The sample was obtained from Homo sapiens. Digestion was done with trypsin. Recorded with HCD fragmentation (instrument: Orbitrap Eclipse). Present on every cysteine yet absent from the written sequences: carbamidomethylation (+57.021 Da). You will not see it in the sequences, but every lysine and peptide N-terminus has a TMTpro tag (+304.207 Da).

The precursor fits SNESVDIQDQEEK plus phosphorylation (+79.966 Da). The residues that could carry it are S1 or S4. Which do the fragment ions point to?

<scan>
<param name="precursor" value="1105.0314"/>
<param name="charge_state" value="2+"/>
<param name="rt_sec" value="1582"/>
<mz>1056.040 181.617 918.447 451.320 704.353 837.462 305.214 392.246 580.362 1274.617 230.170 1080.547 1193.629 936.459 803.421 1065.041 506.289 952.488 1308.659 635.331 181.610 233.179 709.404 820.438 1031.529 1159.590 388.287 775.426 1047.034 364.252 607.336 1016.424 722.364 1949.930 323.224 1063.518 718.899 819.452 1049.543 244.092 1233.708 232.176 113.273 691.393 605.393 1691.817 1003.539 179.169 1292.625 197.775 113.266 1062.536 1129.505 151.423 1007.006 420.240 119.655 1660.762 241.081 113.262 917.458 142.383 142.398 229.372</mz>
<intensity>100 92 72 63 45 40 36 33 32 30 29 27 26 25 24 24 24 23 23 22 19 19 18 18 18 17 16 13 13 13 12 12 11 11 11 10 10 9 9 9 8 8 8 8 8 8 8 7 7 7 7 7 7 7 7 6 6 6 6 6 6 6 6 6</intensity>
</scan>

A fit to b1 at 392.246, b2 at 506.289 and b3 at 635.331 is obtained with S4 and not with S1. The modification is placed on S4, which gives SNES[Phospho]VDIQDQEEK.

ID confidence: 99%
Fragment ions:
244.092: NE internal
305.214: intact tag
364.252: a1
392.246: b1
451.320: y1
506.289: b2
580.362: y2
607.336: a3
635.331: b3
691.393: y3-H2O
704.353: b4-H3PO4
709.404: y3
803.421: b5-H3PO4
819.452: y4-H2O
820.438: y4-NH3
837.462: y4
918.447: b6-H3PO4
952.488: y5
1016.424: b6
1031.529: b7-H3PO4
1056.040: precursor-H3PO4 2+
1062.536: y6-H2O
1063.518: y6-NH3
1080.547: y6
1129.505: b7
1159.590: b8-H3PO4
1193.629: y7
1274.617: b9-H3PO4
1308.659: y8
1660.762: b12-H3PO4